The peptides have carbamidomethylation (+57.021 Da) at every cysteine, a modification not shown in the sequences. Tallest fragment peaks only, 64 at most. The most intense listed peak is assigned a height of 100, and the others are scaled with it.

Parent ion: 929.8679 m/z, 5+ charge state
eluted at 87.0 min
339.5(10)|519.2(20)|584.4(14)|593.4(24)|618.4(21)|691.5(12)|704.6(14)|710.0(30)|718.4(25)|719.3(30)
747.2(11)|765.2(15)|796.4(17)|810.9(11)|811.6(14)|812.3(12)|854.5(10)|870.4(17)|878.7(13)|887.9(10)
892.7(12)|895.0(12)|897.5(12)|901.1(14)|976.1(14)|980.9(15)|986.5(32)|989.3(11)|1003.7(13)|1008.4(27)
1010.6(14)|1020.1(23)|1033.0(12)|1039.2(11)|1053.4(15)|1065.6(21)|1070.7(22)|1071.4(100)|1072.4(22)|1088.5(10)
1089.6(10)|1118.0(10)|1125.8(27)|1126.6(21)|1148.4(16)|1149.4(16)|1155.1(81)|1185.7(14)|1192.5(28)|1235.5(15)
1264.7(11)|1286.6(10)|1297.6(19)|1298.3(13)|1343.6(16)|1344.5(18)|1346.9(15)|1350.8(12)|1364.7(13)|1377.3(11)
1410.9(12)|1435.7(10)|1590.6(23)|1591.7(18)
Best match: DTVKKHSEFISYPIQLVVTREVEKEVPEEEETEEVKNEE
Certainty: 90%
Bonds covered: 8 of 38
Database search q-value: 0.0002
From protein: Heat shock protein 90 homolog (swo1, P41887)
Observed mass: 4644.303 Da
Peak annotations: y4 (519.2); b10 2+ (593.4); y5 or y10 2+ (618.4); b12 2+ (718.4); y6 or y12 2+ (747.2); b7 (796.4); y21 3+ (854.5); b25 3+ (986.5); b10 (1185.7); y10 (1235.5); b12 (1435.7); y13 (1590.6); y13 13C (1591.7)

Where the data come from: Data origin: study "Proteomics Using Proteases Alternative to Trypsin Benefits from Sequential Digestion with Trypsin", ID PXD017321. Organism of origin: Schizosaccharomyces pombe OY26. Experimental condition: strain: oy26; material: whole cell lysate; extract: in-gel digest with AspN. The proteins were cleaved with Asp-N. Run on LTQ Orbitrap Elite, fragmented with CID. Expect fragment mass errors of up to 0.5 m/z.